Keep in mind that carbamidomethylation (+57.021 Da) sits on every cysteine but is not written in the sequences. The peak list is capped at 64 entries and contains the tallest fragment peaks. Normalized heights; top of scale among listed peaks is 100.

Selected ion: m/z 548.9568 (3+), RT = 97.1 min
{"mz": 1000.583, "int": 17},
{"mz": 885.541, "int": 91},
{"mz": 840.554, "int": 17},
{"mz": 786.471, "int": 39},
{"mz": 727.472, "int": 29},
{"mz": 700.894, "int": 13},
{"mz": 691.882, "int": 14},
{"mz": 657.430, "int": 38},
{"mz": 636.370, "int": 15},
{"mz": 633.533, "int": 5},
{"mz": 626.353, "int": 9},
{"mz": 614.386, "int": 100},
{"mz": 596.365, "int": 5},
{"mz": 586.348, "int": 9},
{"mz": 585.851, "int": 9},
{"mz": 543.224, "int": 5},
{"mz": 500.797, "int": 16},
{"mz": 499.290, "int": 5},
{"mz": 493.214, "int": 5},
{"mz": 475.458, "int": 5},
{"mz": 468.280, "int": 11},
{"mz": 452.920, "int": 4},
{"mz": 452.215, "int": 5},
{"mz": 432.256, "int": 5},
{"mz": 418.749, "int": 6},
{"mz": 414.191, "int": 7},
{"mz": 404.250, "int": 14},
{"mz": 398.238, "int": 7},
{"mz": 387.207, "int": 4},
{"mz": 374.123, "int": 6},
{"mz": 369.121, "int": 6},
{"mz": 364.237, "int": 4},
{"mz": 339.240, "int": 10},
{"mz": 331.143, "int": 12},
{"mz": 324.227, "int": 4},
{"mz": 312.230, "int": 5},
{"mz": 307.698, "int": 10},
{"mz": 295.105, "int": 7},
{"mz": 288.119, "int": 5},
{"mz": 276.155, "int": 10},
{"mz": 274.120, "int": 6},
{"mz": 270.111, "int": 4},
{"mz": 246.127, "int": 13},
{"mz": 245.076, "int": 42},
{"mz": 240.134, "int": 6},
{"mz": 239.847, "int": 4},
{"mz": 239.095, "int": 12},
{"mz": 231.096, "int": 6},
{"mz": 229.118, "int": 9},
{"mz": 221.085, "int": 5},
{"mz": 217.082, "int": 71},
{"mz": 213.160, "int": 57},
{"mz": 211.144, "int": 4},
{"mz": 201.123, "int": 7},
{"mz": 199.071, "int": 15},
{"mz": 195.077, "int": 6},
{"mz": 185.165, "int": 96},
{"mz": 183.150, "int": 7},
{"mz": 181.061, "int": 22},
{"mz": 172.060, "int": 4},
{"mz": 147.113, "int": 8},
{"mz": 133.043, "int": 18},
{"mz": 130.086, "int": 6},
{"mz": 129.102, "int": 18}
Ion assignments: {"147.11": "y1", "276.16": "y2", "404.25": "y3", "614.39": "y5", "307.70": "y5^2+", "727.47": "y6", "364.24": "y6^2+", "840.55": "y7", "1000.58": "y8", "500.80": "y8^2+", "585.85": "y10^2+", "636.37": "y11^2+", "700.89": "y12^2+", "245.08": "b2", "374.12": "b3", "129.10": "y1-18", "130.09": "y1-17", "691.88": "y12-18^2+", "217.08": "a2", "288.12": "int ETG", "324.23": "int LLP", "331.14": "int GLC", "339.24": "int PLK", "387.21": "int LCL", "468.28": "int PLKE", "133.04": "C(cam) immonium", "586.35": "y10^2+ iso1"}
Interpretation: DEETGLCLLPLKEK, 0.99
PTMs: only the fixed ones
Molecular formula: C71H121N17O25S
Calculated monoisotopic mass: 1643.8440 Da
Explained intensity: 48%
Bonds covered: 10 of 13
Species: Homo sapiens
Measured neutral mass: 1643.849 Da
Residues the ladder does not order: D1-E2, G5-L6, P10-L11

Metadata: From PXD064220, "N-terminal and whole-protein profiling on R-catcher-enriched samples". The sample was obtained from Homo sapiens. Recorded for this sample: material: cell line lysate, R-catcher-enriched proteins; treatment: R-catcher pull-down (N-terminal arginylation binder); extract: whole-protein tryptic digest, high-pH RPLC fractionated; fraction: high-pH fraction 04. The peptides come from proteins digested with trypsin. Spectra were acquired by HCD fragmentation; the instrument was Q Exactive.